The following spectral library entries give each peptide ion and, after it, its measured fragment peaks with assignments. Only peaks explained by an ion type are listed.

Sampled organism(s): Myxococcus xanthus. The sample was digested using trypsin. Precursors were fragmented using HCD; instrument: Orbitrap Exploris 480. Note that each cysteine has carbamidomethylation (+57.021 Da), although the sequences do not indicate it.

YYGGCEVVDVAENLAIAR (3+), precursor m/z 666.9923
299.139 / 355 = a2
315.130 / 133 = internal-AEN
327.138 / 128 = b2
359.243 / 380 = y3
430.277 / 983 = y4
543.365 / 370 = y5
585.826 / 166 = y11++
640.390 / 124 = y6-NH3
657.405 / 789 = y6
730.242 / 348 = b6
769.423 / 200 = y7-NH3
786.448 / 967 = y7
829.312 / 536 = b7
840.464 / 169 = y8-NH3
857.483 / 999 = y8
928.405 / 156 = b8
956.558 / 326 = y9
1043.410 / 629 = b9
1071.578 / 482 = y10
1142.502 / 145 = b10
1170.648 / 159 = y11
Estimated probability: 99%

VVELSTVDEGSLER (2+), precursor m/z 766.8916
300.192 / 35 = a3
304.163 / 33 = y2
312.156 / 32 = internal-ELS-H2O
328.186 / 627 = b3
330.167 / 32 = internal-ELS
342.203 / 65 = internal-VEL
413.277 / 46 = a4
417.248 / 34 = y3
429.232 / 19 = internal-VELS
441.270 / 120 = b4
500.309 / 13 = a5
504.278 / 44 = y4
510.290 / 38 = b5-H2O
528.302 / 37 = b5
561.299 / 178 = y5
611.344 / 34 = b6-H2O
629.351 / 20 = b6
672.333 / 22 = y6-H2O
690.341 / 214 = y6
710.406 / 23 = b7-H2O
757.888 / 31 = precursor-H2O++
787.360 / 20 = y7-H2O
805.367 / 595 = y7
904.436 / 346 = y8
1005.483 / 483 = y9
1074.509 / 54 = y10-H2O
1092.515 / 999 = y10
1205.599 / 391 = y11
1334.643 / 442 = y12
1433.721 / 29 = y13
Estimated probability: 99%

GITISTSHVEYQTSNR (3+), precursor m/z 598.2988
254.150 / 178 = b3-H2O
272.161 / 211 = b3
284.161 / 25 = internal-TIS-H2O
289.162 / 20 = y2
292.129 / 12 = internal-YQ
294.150 / 10 = y5-H2O++
302.170 / 27 = internal-TIS
308.135 / 10 = internal-TSH-H2O
324.168 / 23 = internal-SHV
326.146 / 30 = internal-TSH
366.178 / 11 = internal-HVE
367.234 / 52 = b4-H2O
376.194 / 73 = y3
390.206 / 25 = b8-H2O++
413.177 / 85 = internal-STSH
425.216 / 19 = internal-TSHV
477.241 / 158 = y4
567.270 / 207 = y9++
588.271 / 16 = y5-NH3
592.295 / 53 = precursor-H2O+++
592.631 / 81 = precursor-H2O+++ isotope
601.778 / 15 = y10-H2O++
605.300 / 112 = y5
610.785 / 113 = y10++
652.802 / 21 = y11-NH3++
661.312 / 115 = y11++
695.823 / 90 = y12-H2O++
696.319 / 111 = y12-NH3++
704.826 / 999 = y12++
743.861 / 12 = b14-H2O++
752.367 / 32 = y13-H2O++
761.369 / 315 = y13++
768.362 / 196 = y6
802.886 / 60 = y14-H2O++
803.384 / 71 = y14-NH3++
811.891 / 653 = y14++
879.391 / 17 = y7-H2O
897.405 / 414 = y7
996.475 / 286 = y8
1025.527 / 28 = b10
1133.533 / 99 = y9
1220.555 / 54 = y10
1321.610 / 15 = y11
1408.653 / 53 = y12
Estimated probability: 99%